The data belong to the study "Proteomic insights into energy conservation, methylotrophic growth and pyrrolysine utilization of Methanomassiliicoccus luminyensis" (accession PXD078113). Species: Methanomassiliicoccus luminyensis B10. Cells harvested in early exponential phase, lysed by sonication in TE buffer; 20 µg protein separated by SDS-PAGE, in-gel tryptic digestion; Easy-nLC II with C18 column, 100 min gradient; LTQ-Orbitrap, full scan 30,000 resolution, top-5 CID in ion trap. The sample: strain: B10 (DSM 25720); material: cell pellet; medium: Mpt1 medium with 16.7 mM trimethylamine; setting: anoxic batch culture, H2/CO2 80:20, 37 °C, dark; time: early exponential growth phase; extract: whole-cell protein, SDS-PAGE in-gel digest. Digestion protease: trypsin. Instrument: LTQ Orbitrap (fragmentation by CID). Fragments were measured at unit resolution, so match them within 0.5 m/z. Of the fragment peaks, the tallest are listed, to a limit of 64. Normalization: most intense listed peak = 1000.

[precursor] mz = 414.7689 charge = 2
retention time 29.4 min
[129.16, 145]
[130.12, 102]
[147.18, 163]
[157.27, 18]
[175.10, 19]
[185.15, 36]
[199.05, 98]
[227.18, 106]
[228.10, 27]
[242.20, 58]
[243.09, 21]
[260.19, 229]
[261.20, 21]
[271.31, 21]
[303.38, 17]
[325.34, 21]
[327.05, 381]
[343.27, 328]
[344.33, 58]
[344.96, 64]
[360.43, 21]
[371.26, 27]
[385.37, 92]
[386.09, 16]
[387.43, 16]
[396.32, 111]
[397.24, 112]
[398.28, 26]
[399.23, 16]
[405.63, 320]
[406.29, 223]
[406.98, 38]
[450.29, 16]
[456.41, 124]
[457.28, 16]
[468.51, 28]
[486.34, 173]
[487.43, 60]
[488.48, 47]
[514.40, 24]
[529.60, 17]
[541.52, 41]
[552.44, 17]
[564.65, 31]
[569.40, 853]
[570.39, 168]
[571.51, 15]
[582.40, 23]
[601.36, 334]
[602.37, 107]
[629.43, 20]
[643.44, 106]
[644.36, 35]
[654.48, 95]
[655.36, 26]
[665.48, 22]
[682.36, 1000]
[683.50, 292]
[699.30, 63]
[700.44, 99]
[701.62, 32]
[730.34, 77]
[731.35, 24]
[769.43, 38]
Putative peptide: RADLILK, very likely
Calculated mass: 827.5229 Da
Mass error: +0.4 ppm
Backbone bonds with an ion: 5 of 6
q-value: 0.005
From protein: Large ribosomal subunit protein uL13 (rpl13, R9TBX8)
Neutral mass: 827.523 Da
Ions assigned: 129.16 [a1+ or y1-H2O+] | 147.18 [y1+] | 242.20 [y2-H2O+] | 260.19 [y2+] | 343.27 [b3+] | 405.63 [precursor-H2O++] | 456.41 [b4+] | 457.28 [b4+ iso1] | 486.34 [y4+] | 487.43 [y4+ iso1] | 569.40 [b5+] | 570.39 [b5+ iso1] | 601.36 [y5+] | 602.37 [y5+ iso1] | 654.48 [y6-H2O+ or a6+] | 665.48 [b6-NH3+] | 682.36 [b6+] | 683.50 [b6+ iso1]